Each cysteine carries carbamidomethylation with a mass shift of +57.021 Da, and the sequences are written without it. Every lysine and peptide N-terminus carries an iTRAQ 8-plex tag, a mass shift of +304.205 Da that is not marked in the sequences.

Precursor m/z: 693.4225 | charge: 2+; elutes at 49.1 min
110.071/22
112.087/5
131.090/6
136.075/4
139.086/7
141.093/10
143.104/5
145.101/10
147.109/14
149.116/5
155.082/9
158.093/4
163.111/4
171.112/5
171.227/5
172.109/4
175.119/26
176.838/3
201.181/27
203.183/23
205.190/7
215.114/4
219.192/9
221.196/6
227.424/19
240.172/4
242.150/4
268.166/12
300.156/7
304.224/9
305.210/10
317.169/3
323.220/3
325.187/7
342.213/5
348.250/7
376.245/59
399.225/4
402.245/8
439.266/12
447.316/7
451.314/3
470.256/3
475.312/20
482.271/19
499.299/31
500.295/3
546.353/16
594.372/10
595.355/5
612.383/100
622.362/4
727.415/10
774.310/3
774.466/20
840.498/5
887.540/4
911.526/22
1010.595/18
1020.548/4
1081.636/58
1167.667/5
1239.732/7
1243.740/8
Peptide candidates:
* AVAIDLPGLGR: very high, 99%
PTMs: only the fixed ones; Formula: C55[13C]7H108N17[15N]O17; Calculated mass: 1384.8345 Da; Mass error: -2.9 ppm; Bonds covered: 8 of 10; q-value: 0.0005; Protein's organism: Capra hircus; Stretches of unproven order: G8-G10
Annotated peaks: y6 at 612.383; b1 at 376.245; y5 at 499.299; y1 at 175.119; y9 at 911.526; b2 at 475.312; b5 at 774.466; y5-17 at 482.271; y10 at 1010.595; b3 at 546.353; internal-LPG at 268.166; tag ion at 305.210; y7 at 727.415; internal-PG at 155.082; y4 at 402.245; a2 at 447.316; internal-PGLG at 325.187; a1 at 348.250; internal-AID at 300.156; internal-VA at 171.112; y8 at 840.498; immonium R-17 at 112.087; y6-17 at 595.355; b6 at 887.540; y1-17 at 158.093; y2-17 at 215.114; internal-VAID at 399.225

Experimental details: The sample was obtained from Capra hircus. Conditions of this sample: strain: Anhui white goat; material: ovary; itraq mix: prepubertal and pubertal ovaries. Enzyme: trypsin. The experiment used Q Exactive HF as its mass spectrometer.